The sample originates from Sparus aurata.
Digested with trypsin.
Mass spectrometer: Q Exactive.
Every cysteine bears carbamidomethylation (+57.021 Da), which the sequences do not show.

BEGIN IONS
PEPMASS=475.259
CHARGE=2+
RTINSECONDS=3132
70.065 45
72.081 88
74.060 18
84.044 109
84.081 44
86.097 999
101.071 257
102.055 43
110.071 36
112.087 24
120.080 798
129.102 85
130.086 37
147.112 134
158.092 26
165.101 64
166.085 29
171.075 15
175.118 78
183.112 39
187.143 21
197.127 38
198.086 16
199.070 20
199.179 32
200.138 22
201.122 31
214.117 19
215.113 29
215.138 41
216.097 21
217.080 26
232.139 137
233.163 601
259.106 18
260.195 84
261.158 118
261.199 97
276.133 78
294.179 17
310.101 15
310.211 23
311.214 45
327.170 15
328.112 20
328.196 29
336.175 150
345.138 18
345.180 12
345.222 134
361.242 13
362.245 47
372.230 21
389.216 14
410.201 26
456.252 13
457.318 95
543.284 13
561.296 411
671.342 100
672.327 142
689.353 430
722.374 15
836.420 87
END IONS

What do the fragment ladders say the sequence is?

The precursor is at m/z 475.259, its charge is 2+, and its neutral mass is 948.503 Da.

Reading from the C-terminal end, the y series starts at water plus a proton (19.018):
y1 175.118: +156.100 = R
y2 232.139: +57.021 = G
y3 345.222: +113.083 = L/I
y5 561.296: +216.074 = a gap consistent with D + T, or E + S
y6 689.353: +128.057 = Q
y7 836.420: +147.067 = F
Taking the last y ion from MH+ leaves 113.09 = L/I

b ladder, read from the N-terminal end, beginning with a proton (1.007):
b2 261.158: +260.151 = a gap consistent with F + L/I
b3 389.216: +128.058 = Q

What the steps support is LFQ[gap 216.074]LGR; they leave the rest open. L stands for leucine or isoleucine, which have the same mass.

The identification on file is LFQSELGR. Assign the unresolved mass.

216.074 Da is SE, whose residues add up to 216.075.
Total: 948.503 Da calculated, 948.503 Da from the precursor.

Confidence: 99%
Interpreted peaks:
175.118 y1 +R
232.139 y2 +G
345.222 y3 +L
561.296 y5 +SE
689.353 y6 +Q
345.180 y6^2
836.420 y7 +F
261.158 b2 +LF
389.216 b3 +Q
158.092 y1-17
215.113 y2-17
328.196 y3-17
456.252 y4-18
543.284 y5-18
671.342 y6-18
672.327 y6-17
336.175 y6-18^2
410.201 y7-17^2
233.163 a2
198.086 QS-18 internal
199.070 SE-18 internal
216.097 QS internal
217.080 SE internal
276.133 FQ internal
345.138 QSE internal
84.044 imm. E-18
86.097 imm. L/I
101.071 imm. Q
102.055 imm. E
112.087 imm. R-17
120.080 imm. F